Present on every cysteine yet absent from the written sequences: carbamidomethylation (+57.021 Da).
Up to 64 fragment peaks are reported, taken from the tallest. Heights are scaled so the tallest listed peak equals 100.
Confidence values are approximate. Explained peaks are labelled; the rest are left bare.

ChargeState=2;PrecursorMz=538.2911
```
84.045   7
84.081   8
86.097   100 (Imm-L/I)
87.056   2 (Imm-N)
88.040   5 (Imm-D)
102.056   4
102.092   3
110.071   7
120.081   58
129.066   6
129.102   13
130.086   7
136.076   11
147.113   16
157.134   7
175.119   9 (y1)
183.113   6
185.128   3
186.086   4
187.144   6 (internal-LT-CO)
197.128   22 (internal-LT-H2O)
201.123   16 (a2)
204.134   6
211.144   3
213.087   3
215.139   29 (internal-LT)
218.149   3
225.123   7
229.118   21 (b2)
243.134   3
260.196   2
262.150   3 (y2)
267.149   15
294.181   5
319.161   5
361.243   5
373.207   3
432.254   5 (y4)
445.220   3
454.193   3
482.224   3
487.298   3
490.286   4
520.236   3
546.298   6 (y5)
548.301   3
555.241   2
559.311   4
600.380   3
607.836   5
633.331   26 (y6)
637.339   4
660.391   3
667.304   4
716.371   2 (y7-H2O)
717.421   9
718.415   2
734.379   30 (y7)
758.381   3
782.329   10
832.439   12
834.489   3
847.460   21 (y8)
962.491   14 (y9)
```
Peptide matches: {"IDLTSNGISR": "high"}
Mods: none
Molecular formula: C44H78N14O17
Calculated monoisotopic mass: 1074.5669 Da
Precursor mass error: +0.7 ppm
Matched intensity: 51%
Bond coverage: 8 of 9
Protein: Epiphycan (epyc, B0S5X0)
Precursor neutral mass: 1074.568 Da
Residues the ladder does not order: G7-I8
Looks chimeric with: FFDANYDGK (2+, m/z 538.74): y1 at 147.113; y2 at 204.134; y3 at 319.161; y4 at 482.224; y6 at 667.304; y7 at 782.329

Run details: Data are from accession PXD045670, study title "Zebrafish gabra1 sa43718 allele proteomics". Taxon: Danio rerio. TCA precipitation, PreOmics iST tryptic digestion, C18 nanoLC (180 min gradient), Q Exactive Plus DDA top10 positive mode, label-free spectral counts. The sample: material: whole brain homogenate. Digest: trypsin.